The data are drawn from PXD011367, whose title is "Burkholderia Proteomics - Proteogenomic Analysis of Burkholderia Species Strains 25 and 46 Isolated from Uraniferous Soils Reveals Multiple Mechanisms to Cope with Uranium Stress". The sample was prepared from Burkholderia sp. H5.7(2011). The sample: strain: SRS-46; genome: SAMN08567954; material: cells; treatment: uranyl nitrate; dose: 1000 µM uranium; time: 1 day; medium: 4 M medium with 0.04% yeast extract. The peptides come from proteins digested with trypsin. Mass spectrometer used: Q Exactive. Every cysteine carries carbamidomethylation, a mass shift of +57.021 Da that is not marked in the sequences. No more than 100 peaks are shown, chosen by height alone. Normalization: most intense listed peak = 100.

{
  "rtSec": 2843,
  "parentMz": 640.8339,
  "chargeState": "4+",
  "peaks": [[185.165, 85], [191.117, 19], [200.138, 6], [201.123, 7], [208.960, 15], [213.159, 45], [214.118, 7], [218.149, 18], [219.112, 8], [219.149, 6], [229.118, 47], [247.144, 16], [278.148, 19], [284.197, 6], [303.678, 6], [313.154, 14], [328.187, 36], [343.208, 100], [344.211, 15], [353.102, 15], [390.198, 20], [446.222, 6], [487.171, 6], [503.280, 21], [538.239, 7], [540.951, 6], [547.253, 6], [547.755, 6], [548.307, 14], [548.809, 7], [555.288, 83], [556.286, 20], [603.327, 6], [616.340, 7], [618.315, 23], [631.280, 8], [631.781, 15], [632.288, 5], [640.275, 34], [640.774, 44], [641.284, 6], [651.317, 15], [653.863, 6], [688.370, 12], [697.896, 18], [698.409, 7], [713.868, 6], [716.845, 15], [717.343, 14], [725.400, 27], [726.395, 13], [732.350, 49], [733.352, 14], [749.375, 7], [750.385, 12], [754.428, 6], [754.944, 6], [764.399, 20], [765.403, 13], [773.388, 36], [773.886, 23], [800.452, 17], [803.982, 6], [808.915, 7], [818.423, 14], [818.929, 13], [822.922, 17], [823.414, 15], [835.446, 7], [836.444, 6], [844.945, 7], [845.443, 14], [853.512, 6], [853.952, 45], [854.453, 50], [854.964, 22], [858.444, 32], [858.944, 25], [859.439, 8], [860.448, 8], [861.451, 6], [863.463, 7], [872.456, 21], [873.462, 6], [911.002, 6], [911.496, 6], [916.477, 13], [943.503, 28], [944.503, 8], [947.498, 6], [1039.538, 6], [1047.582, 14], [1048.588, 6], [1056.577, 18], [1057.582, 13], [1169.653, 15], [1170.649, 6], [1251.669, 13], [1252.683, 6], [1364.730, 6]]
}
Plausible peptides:
  AFYENGKKHDIEIVAINDLGDAK, about even
  AFYENGKKHDLEIVAINDLGDAK, about even
Precursor neutral mass: 2559.306 Da
Explained peaks for the leading candidate: 191.117 = a2, 200.138 = y2-H2O, 201.123 = y2-NH3, 218.149 = y2, 219.112 = b2, 284.197 = int(IVA), 390.198 = y4, 503.280 = y5, 618.315 = y6, 716.845 = b12^2, 717.343 = b12^2 isotope, 732.350 = y7, 733.352 = y7 isotope, 773.388 = b13^2, 773.886 = b13^2 isotope, 822.922 = b14^2, 845.443 = y8, 858.444 = b15^2, 858.944 = b15^2 isotope, 859.439 = b15^2 2nd isotope, 916.477 = y9